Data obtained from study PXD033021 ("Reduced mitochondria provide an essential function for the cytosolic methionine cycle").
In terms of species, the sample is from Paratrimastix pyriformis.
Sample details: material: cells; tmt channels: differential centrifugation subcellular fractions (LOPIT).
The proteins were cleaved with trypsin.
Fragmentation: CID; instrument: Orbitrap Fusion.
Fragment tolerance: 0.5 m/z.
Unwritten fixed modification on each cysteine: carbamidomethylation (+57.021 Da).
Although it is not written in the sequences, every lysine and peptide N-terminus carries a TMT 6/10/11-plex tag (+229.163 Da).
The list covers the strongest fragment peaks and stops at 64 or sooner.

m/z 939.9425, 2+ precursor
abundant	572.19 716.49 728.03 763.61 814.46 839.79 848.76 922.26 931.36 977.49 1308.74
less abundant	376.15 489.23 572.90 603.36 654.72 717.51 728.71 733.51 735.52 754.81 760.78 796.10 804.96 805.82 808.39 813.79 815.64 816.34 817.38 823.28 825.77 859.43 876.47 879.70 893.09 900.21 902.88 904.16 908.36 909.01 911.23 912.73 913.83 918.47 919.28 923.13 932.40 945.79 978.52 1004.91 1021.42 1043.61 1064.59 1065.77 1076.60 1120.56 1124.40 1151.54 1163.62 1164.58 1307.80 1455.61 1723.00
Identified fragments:
m/z 572.19: y5
m/z 728.03: y7
m/z 1163.62: y11
m/z 489.23: b3
m/z 603.36: b4
m/z 716.49: b5
m/z 876.47: b6
m/z 977.49: b7
m/z 1064.59: b8
m/z 1151.54: b9
m/z 1307.80: b11
m/z 859.43: b6-NH3
m/z 931.36: precursor-H2O++
m/z 717.51: b5 iso1
m/z 1065.77: b8 iso1
Proposed peptide: ATSNICTSSGVM(ox)ATSF (prob. 0.99)
Formula: C74[13C]4H128N19[15N]O29S2
Monoisotopic mass: 1877.8702 Da
Precursor mass error: +0.1 ppm
Matched intensity: 24%
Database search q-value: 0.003
Measured neutral mass: 1877.870 Da
Cleavage: one end was not made by the enzyme